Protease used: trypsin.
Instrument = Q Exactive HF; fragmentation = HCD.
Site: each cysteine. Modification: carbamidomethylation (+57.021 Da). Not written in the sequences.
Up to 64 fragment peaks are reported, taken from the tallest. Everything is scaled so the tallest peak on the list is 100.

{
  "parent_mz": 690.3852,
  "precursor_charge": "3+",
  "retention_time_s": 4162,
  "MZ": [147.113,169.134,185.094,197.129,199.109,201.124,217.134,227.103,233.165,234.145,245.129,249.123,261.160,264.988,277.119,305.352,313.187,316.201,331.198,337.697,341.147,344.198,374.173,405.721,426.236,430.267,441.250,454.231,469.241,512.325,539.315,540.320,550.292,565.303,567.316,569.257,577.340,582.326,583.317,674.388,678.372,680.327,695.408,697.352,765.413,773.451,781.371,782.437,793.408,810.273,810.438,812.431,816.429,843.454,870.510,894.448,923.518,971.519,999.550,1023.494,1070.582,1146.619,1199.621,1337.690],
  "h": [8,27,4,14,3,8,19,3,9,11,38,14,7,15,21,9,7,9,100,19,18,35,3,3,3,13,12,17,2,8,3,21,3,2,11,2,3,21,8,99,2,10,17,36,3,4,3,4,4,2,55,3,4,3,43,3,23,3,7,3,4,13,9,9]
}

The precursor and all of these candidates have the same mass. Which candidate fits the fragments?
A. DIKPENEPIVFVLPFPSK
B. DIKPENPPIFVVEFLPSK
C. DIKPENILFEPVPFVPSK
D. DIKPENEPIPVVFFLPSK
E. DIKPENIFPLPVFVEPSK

Candidate C.

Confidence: 0.99
Explained peaks:
ion	m/z
y1 +K	147.113
y2 +S	234.145
y3 +P	331.198
y4 +V	430.267
y5 +F	577.340
y6 +P	674.388
y6 2+	337.697
y7 +V	773.451
y8 +P	870.510
y9 +E	999.550
y10 +F	1146.619
b6	697.352
b7 +I	810.438
b7 2+	405.721
b8 +L	923.518
b9 +F	1070.582
b10 +E	1199.621
y3-H2O	313.187
b5-H2O	565.303
b6-NH3	680.327
b7-NH3	793.408
a2	201.124
a7	782.437
int. PV-CO	169.134
int. PS	185.094
int. PV	197.129
int. PE-CO	199.109
int. PF-CO	217.134
int. PE	227.103
int. LF-CO	233.165
int. PF	245.129
int. FE-CO	249.123
int. LF	261.160
int. FE	277.119
int. PEN	341.147
int. VPF	344.198
int. FEP	374.173
int. PVPF	441.250
int. PENI	454.231
int. KPEN	469.241
int. PVPFV	540.320
int. PENIL	567.316